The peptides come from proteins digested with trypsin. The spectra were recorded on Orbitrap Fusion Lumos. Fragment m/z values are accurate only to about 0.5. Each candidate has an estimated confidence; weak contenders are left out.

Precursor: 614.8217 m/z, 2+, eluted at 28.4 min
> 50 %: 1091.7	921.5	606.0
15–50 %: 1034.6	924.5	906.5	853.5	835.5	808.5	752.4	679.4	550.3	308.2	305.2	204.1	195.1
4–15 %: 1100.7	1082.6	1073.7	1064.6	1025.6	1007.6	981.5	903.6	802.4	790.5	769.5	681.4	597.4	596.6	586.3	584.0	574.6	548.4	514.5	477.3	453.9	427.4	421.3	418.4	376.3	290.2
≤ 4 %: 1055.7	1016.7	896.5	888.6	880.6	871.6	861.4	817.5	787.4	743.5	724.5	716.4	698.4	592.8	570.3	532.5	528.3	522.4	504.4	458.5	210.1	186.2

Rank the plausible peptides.
* HGILEMATATGK, probability 0.99

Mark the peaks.
1091.7	y11
921.5	y9
606.0	precursor-H2O^2
1034.6	y10
808.5	y8
308.2	b3
195.1	b2
752.4	b7
679.4	y7
853.5	b8
305.2	y3
924.5	b9
550.3	b5
204.1	y2
835.5	b8-H2O
906.5	b9-H2O
1025.6	b10
376.3	y4
477.3	y5
681.4	b6
290.2	b3-H2O
421.3	b4
1007.6	b10-H2O
548.4	y6
1082.6	b11
1073.7	y11-H2O
790.5	y8-H2O
1064.6	b11-H2O
903.6	y9-H2O
186.2	y2-H2O
1016.7	y10-H2O
896.5	a9
532.5	b5-H2O
522.4	a5
724.5	a7

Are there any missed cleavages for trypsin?
Zero missed sites.

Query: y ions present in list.
y2, y3, y4, y5, y6, y7, y8, y9, y10 and y11.

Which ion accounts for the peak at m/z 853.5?
m/z 853.5 is b8: the first 8 residues (HGILEMAT), charge 1+.